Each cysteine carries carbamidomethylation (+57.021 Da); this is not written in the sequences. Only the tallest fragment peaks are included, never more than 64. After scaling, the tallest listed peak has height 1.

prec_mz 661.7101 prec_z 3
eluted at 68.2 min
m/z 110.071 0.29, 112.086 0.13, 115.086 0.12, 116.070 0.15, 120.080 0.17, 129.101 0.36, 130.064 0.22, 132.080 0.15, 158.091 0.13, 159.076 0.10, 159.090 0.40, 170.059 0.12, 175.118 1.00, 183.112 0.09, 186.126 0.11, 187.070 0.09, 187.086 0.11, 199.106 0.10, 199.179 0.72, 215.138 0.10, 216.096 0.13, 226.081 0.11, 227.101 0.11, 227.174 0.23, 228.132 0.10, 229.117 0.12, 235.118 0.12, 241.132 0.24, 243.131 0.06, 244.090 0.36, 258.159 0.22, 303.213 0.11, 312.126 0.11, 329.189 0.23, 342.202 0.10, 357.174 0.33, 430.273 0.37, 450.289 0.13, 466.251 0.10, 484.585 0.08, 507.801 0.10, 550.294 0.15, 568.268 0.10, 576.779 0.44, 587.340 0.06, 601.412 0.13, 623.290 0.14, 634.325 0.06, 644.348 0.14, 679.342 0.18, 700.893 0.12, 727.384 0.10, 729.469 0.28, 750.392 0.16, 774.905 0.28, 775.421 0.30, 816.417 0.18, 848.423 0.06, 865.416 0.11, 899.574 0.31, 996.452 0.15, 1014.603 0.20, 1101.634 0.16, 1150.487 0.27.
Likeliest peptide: LLNELLDASN[Deamidated]GLGAAVKKR (confidence 0.99)
Molecular formula: C86H151N25O28
Error: -3.8 ppm
Matched intensity: 36%
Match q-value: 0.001
Precursor neutral mass: 1982.108 Da
Stretches of unproven order: N3-L5, D7-A8, G11-L12, G13-A14, A15-K17
Fragment assignments: 175.118 [y1], 303.213 [y2], 601.412 [y5], 729.469 [y7], 899.574 [y9], 450.289 [y9^2+], 1014.603 [y10], 507.801 [y10^2+], 1101.634 [y11], 644.348 [y13^2+], 700.893 [y14^2+], 227.174 [b2], 158.091 [y1-17], 199.179 [a2], 228.132 [int GLG], 342.202 [int LLD], 357.174 [int LNE], 112.086 [imm R-17]

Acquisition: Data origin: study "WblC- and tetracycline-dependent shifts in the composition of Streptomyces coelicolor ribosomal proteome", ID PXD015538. Sampled organism(s): Streptomyces coelicolor A3(2). enzyme=trypsin. Which instrument and fragmentation? Q Exactive and HCD.